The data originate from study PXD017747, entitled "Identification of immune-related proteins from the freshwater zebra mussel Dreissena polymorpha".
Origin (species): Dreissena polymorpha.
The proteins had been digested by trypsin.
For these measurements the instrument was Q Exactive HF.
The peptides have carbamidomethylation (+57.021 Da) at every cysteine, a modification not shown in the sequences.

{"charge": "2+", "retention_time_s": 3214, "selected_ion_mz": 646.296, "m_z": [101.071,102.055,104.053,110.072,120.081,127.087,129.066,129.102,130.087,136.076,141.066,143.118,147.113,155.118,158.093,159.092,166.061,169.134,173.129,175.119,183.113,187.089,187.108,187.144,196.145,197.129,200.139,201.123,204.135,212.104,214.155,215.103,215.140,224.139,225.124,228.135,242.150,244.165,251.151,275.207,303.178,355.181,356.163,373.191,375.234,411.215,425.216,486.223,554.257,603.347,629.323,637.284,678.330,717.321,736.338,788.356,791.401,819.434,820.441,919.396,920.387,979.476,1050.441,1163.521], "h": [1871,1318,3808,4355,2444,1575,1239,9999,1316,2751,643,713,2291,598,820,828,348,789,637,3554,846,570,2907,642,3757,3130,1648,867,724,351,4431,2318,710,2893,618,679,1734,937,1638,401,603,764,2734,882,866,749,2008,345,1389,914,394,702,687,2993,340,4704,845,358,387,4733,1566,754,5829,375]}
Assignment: QLMMAYESYR
Match confidence: very high, 99%
Modified residues: none
Molecular formula: C56H86N14O17S2
Matched intensity: 47%
Bond coverage: 8 of 9
Protein match: Eukaryotic translation initiation factor 3 subunit B (DPMN_035275, A0A9D4M701)
Residues: 651-660
Species: Dreissena polymorpha
Stretches of unproven order: S8-Y9
Annotation: 1050.441 -> y8; 919.396 -> y7; 788.356 -> y6; 214.155 -> a2; 104.053 -> imm(M); 175.119 -> y1; 717.321 -> y5; 224.139 -> b2-H2O; 136.076 -> imm(Y); 356.163 -> b3-NH3; 425.216 -> y3; 101.071 -> a1; 242.150 -> b2; 554.257 -> y4; 102.055 -> imm(E); 373.191 -> b3; 158.093 -> y1-NH3; 355.181 -> b3-H2O; 637.284 -> parent-H2O^2+; 225.124 -> b2-NH3; 1163.521 -> y9; 486.223 -> b4-H2O